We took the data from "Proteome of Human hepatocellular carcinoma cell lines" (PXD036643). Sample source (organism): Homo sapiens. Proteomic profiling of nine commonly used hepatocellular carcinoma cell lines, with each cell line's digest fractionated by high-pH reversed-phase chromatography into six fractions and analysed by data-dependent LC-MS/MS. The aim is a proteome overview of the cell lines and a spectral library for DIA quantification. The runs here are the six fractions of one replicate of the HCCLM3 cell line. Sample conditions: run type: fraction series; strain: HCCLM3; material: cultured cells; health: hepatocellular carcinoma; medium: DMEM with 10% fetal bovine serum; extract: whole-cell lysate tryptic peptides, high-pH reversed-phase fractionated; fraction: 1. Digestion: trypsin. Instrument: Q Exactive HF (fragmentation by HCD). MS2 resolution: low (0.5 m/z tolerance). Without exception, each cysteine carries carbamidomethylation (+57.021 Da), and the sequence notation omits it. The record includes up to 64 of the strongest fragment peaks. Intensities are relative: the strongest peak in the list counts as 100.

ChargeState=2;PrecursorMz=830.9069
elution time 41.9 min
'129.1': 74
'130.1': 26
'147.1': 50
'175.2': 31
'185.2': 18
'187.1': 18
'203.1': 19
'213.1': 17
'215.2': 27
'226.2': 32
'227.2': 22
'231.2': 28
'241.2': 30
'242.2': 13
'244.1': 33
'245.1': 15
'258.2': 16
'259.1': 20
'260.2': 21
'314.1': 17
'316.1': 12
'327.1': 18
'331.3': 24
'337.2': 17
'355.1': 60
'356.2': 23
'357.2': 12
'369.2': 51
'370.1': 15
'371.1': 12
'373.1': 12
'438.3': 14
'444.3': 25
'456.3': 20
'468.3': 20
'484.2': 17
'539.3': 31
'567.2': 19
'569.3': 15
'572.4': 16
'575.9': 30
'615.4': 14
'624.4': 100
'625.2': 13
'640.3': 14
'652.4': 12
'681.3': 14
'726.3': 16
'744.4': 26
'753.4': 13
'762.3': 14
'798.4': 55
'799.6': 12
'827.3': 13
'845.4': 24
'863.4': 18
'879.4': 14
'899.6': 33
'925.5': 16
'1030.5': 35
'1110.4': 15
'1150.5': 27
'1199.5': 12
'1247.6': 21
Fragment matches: y1 147.1, y2 260.2, y3 331.3, y4 444.3, y5 572.4, y7 798.4, y8 899.6, y9 1030.5, b2 259.1, b6 762.3, b7 863.4, y1-18 129.1, y3-17 314.1, b2-18 241.2, b7-18 845.4, b10-18 1199.5, a2 231.2, y7 isotope 799.6
Best match: EEEDKMTPEQLAIK (almost certain)
Molecular formula: C70H117N17O27S | Calculated monoisotopic mass: 1659.8026 Da | Bond coverage: 9 of 13 | Protein match: 26S proteasome non-ATPase regulatory subunit 14 (PSMD14, O00487) | Organism: Homo sapiens | Precursor neutral mass: 1659.799 Da